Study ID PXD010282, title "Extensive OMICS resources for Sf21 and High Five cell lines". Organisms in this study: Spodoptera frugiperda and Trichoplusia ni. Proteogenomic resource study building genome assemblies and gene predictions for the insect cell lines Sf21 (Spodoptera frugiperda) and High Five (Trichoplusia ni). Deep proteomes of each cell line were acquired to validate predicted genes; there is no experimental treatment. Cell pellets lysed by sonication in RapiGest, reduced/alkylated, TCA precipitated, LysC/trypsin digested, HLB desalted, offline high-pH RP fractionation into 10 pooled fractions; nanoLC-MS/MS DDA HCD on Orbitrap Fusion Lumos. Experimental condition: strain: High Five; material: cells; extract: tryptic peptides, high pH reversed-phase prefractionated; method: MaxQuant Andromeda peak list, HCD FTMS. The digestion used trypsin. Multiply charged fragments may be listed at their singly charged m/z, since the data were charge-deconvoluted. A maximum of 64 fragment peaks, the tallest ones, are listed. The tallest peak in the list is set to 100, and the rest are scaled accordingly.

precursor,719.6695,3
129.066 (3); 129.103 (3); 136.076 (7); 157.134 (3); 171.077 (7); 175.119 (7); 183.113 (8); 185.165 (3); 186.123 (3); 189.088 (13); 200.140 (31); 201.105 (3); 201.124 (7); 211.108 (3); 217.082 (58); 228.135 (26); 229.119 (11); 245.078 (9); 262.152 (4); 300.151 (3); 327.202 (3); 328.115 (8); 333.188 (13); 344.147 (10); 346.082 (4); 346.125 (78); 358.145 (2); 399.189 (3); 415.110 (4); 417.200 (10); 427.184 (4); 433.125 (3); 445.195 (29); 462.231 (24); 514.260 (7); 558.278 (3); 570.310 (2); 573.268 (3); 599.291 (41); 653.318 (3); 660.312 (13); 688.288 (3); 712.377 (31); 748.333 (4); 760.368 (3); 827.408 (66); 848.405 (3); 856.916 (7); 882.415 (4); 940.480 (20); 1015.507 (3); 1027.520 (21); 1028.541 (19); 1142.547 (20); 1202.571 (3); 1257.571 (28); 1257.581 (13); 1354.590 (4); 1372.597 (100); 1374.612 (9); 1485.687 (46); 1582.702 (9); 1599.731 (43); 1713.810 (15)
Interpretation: TDEVINIDDDSIDLHEASR, 0.99
PTMs: none
Molecular formula: C88H141N25O38
Precursor error: -0.1 ppm
Matched intensity: 85%
Protein match: Transcription initiation factor TFIID subunit 3 (LOC113499289, A0A7E5W4T5)
Location: 509-527
Species: Trichoplusia ni
Residues whose order the peaks leave open: T1-D2
Annotated peaks: y(1) (175.119), y(2) (262.152), y(3) (333.188), y(4) (462.231), y(5) (599.291), y(5)++ (300.151), y(6) (712.377), y(7) (827.408), y(8) (940.480), y(9) (1027.520), y(9)++ (514.260), y(10) (1142.547), y(11) (1257.571), y(12) (1372.597), y(13) (1485.687), y(14) (1599.731), y(15)++ (856.916), b(2) (217.082), b(3) (346.125), b(4) (445.195), b(5) (558.278), y(12)-H2O (1354.590), y(14)-NH3 (1582.702), b(3)-H2O (328.115), b(4)-H2O (427.184), b(8)-H2O (882.415), a(2) (189.088), a(4) (417.200), int. SI-H2O (183.113), int. IN-CO (200.140), int. SI (201.124), int. EV-H2O (211.108), int. IN (228.135), int. EV (229.119), int. DE (245.078), int. VIN (327.202), int. DEV (344.147)